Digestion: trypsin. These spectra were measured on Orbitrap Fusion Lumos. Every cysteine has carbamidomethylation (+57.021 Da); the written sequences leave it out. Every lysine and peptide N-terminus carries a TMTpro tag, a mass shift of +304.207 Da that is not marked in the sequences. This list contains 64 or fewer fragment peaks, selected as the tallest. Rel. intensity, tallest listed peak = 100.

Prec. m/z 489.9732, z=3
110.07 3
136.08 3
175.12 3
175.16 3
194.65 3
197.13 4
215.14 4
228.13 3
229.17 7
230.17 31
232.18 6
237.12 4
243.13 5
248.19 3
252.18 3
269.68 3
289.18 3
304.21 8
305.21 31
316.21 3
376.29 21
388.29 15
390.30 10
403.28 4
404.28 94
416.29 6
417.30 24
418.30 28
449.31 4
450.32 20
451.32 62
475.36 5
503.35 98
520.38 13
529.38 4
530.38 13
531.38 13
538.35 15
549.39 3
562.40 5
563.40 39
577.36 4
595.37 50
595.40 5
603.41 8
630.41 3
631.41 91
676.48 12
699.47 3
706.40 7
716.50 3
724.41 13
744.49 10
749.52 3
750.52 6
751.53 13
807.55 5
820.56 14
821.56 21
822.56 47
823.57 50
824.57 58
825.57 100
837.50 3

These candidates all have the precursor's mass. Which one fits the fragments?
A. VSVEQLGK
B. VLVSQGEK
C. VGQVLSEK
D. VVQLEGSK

D fits best. The b and y ions that match come to 2 for A, 2 for B, 2 for C and 10 for D.

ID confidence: confident
Fragment assignments:
- y1 +K, 451.32
- y2 +S, 538.35
- y2 2+, 269.68
- y3 +G, 595.37
- y4 +E, 724.41
- y5 +L, 837.50
- b1 +V, 404.28
- b2 +V, 503.35
- b3 +Q, 631.41
- b4 +L, 744.49
- y3-H2O, 577.36
- y3-H2O 2+, 289.18
- y4-H2O, 706.40
- a1, 376.29
- a2, 475.36
- a3, 603.41
- a4, 716.50
- int LE-CO, 215.14
- int VQ, 228.13
- int LE, 243.13
- whole tag, 305.21